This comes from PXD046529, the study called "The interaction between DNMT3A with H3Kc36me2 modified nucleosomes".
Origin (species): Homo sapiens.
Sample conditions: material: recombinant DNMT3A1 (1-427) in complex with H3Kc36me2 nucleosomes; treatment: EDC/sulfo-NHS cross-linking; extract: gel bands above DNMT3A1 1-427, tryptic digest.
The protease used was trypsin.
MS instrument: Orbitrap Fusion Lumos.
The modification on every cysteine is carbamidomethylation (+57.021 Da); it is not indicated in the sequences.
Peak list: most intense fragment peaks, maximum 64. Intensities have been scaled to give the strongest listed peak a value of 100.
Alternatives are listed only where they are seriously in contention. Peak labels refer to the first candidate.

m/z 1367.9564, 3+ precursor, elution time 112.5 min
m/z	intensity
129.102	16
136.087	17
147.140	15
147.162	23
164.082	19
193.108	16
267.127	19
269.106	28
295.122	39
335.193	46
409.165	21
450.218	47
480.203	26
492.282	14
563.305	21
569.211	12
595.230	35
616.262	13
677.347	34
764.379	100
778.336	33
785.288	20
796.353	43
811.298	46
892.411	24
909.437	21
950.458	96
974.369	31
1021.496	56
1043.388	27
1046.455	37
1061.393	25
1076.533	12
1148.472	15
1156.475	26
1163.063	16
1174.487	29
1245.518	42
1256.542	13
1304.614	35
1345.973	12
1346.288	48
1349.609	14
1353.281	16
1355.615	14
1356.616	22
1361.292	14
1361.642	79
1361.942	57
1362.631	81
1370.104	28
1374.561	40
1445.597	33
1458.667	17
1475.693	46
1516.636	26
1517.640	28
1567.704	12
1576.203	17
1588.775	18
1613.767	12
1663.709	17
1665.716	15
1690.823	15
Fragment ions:
ion	m/z
y3 +TSK	335.193
y4 +D	450.218
y5 +I	563.305
y6 +N	677.347
y7 +S	764.379
y8 +W	950.458
y9 +A	1021.496
y12 +GPW	1361.642
y13 +N	1475.693
y14 +I	1588.775
b2 +HM	269.106
b5 +NAD	569.211
b7 +TD	785.288
b10 +YSI	1148.472
b23^2+	1256.542
b25^2+ +IN	1370.104
y1-H2O	129.102
y13-NH3	1458.667
p-H2O^3+	1361.292
Best hit: HMNADTDYSIAEAAFNK(ac)GETAMTINGPWAWSNIDTSK with an M+2 precursor (confidence 0.90)
Modifications: acetylation on K17
Formula: C178H263N47O61S2
Theoretical neutral mass: 4098.8364 Da
Share of listed intensity explained: 37%
Cleavages seen: 14 of 36
Protein: Maltose/maltodextrin-binding periplasmic protein (malE, P0AEX9)
Measured neutral mass: 4100.847 Da (M+2 peak)
Order taken from the database: H1-M2, N3-D5, T6-D7, Y8-I10, A11-T23, G26-W28, T35-K37